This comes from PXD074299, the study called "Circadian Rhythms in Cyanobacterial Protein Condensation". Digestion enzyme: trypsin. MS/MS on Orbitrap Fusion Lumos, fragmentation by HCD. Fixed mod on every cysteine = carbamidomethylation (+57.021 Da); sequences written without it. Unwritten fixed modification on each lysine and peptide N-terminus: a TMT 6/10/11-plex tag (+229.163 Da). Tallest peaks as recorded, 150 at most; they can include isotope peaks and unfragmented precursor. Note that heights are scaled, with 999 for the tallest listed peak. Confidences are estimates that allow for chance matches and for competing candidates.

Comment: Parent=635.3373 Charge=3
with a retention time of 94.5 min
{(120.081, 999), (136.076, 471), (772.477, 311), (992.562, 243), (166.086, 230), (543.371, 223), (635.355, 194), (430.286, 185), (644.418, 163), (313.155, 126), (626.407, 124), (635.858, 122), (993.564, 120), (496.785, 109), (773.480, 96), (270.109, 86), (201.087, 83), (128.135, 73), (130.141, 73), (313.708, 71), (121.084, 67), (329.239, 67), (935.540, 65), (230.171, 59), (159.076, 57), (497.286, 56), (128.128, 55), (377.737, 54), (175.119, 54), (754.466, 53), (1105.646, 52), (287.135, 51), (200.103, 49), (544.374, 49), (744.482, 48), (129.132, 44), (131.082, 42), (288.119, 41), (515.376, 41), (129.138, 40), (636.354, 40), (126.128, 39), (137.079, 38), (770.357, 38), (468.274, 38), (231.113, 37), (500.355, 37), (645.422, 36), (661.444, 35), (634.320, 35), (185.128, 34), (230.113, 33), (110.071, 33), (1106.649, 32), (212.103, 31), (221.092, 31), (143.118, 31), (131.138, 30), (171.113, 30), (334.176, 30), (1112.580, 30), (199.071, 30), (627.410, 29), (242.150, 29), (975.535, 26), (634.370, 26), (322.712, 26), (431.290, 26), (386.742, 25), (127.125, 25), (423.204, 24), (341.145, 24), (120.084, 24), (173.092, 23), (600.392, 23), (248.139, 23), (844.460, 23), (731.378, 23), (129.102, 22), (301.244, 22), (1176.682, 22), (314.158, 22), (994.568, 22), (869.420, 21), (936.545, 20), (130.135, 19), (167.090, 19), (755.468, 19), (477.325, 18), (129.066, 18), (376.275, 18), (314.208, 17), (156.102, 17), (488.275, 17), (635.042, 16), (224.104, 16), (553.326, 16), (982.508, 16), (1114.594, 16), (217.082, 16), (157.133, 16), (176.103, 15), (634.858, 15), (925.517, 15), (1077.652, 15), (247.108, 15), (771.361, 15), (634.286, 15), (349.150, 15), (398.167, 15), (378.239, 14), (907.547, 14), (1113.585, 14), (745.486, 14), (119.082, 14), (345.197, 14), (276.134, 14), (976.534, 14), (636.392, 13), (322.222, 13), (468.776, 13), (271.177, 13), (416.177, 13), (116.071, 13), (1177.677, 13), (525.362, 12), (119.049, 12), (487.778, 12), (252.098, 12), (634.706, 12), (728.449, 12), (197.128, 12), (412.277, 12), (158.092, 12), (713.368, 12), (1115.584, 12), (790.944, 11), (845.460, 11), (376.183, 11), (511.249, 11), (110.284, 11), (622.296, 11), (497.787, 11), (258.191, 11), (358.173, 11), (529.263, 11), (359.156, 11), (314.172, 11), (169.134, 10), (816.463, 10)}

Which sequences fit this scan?
VTITQYGLAESAQFF
How sure: 0.99

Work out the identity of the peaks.
mz,ion
166.086,y1
313.155,y2
329.239,b1
430.286,b2
543.371,b3
644.418,b4
772.477,b5
935.540,b6
992.562,b7
1105.646,b8
1176.682,b9
423.204,y3-H2O
412.277,b2-H2O
525.362,b3-H2O
626.407,b4-H2O
754.466,b5-H2O
975.535,b7-NH3
301.244,a1
515.376,a3
744.482,a5
907.547,a6
1077.652,a8
131.082,internal SA-CO
143.118,internal GL-CO
157.133,internal LA-CO
159.076,internal SA
171.113,internal GL
173.092,internal AE-CO
185.128,internal LA
199.071,internal ES-H2O
200.103,internal AQ
201.087,internal AE
212.103,internal TQ-H2O
217.082,internal ES
221.092,internal YG
230.113,internal TQ
242.150,internal GLA
248.139,internal QF-CO
270.109,internal AES-H2O
276.134,internal QF
287.135,internal SAQ
288.119,internal AES
314.172,internal LAE
334.176,internal YGL
349.150,internal QYG
359.156,internal AESA
416.177,internal ESAQ
120.081,imm F
136.076,imm Y
230.171,whole tag
126.128,reporter
127.125,reporter
128.128,reporter
128.135,reporter
129.132,reporter
129.138,reporter
130.135,reporter
130.141,reporter
131.138,reporter
121.084,imm F 13C
137.079,imm Y 13C
167.090,y1 13C
314.158,y2 13C
431.290,b2 13C
544.374,b3 13C
627.410,b4-H2O 13C
645.422,b4 13C
745.486,a5 13C
755.468,b5-H2O 13C
773.480,b5 13C
936.545,b6 13C
976.534,b7-NH3 13C
993.564,b7 13C
994.568,b7 13C2
1106.649,b8 13C
1177.677,b9 13C

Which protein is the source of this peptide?
Carboxysome shell protein CcmK3 (ccmK3, Q31RK3), residues 29 to 43.

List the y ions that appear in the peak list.
y1 and y2.

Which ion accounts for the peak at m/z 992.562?
It is b7 at m/z 992.562: the first 7 residues (VTITQYG), charge 1+.

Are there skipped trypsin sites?
It has none.